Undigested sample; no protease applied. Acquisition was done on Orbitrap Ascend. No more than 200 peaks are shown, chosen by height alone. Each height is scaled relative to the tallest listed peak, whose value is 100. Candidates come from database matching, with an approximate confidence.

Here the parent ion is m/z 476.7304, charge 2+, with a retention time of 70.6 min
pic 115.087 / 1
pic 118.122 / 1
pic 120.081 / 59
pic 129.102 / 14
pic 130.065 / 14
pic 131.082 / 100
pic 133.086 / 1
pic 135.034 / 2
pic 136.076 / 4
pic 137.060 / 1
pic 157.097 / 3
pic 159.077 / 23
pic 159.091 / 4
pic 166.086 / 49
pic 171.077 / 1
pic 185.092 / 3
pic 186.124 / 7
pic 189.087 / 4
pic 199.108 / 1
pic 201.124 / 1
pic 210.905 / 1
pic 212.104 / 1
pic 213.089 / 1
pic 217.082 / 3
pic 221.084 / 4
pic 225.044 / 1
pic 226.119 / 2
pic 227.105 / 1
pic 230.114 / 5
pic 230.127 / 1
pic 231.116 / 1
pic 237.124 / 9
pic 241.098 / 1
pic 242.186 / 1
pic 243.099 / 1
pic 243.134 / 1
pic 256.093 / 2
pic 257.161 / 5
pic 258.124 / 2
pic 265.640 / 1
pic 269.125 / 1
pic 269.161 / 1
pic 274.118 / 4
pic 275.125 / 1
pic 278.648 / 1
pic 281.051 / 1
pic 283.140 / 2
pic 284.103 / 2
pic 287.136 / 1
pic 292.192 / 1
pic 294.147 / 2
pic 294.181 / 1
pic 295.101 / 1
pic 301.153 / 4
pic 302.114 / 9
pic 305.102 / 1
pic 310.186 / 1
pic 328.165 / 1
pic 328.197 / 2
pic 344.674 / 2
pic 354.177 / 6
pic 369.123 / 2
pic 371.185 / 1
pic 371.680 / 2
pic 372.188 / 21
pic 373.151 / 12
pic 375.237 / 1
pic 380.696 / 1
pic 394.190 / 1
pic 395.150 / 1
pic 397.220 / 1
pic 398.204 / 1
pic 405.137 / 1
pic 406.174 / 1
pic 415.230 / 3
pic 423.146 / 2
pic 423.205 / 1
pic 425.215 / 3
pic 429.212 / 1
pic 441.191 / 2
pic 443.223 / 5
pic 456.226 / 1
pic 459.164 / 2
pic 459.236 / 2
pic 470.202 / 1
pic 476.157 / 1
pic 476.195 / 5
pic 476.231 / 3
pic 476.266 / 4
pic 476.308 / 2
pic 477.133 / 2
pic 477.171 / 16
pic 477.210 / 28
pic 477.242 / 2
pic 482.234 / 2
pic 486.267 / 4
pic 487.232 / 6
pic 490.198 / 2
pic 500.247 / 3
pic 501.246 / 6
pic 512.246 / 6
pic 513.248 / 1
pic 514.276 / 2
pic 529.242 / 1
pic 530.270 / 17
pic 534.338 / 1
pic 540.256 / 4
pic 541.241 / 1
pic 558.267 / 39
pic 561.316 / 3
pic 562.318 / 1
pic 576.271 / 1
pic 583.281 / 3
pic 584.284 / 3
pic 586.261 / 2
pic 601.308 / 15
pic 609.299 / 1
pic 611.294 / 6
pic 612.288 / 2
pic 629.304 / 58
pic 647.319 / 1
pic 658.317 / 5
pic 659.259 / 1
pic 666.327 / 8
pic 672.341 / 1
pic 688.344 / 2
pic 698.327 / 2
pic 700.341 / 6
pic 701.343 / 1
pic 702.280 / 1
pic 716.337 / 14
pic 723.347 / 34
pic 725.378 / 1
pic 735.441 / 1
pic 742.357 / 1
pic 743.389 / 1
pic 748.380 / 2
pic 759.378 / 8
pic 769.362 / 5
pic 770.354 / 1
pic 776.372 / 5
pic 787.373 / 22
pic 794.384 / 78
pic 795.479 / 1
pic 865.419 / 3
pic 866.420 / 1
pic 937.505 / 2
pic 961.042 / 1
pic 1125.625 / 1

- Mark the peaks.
  120.081 -> imm F, 131.082 -> a2, 159.077 -> b2, 159.091 -> imm W, 166.086 -> y1, 186.124 -> int. GK, 212.104 -> b3-H2O, 230.114 -> b3, 230.127 -> int. WA-CO, 231.116 -> b3 isotope, 237.124 -> y2, 257.161 -> int. AGK, 258.124 -> int. WA, 269.125 -> b4-H2O, 274.118 -> int. DW-CO, 287.136 -> b4, 301.153 -> int. GKD, 302.114 -> int. DW, 328.197 -> int. AAGK, 372.188 -> int. AGKD, 373.151 -> int. DWA, 394.190 -> b8++, 397.220 -> b5-H2O, 398.204 -> b5-NH3, 415.230 -> b5, 423.205 -> y3, 487.232 -> int. GKDW, 501.246 -> int. KDWA, 512.246 -> b6-H2O, 513.248 -> b6-H2O isotope, 666.327 -> y5, 688.344 -> a7, 698.327 -> b7-H2O, 716.337 -> b7, 723.347 -> y6, 759.378 -> a8, 769.362 -> b8-H2O, 770.354 -> b8-NH3, 776.372 -> y7-H2O, 787.373 -> b8, 794.384 -> y7, 865.419 -> y8, 866.420 -> y8 isotope

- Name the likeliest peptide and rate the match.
  - SAAGKDWAF [99%]

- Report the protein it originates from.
  Ribosome biogenesis protein SLX9 homolog (SLX9, Q9NSI2), residues 39 to 47.

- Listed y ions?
  y1, y2, y3, y5, y6, y7 and y8.

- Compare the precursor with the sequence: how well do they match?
  Error in ppm: +1.3 (calculated m/z 476.7298).

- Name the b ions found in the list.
  b2, b3, b4, b5, b7 and b8.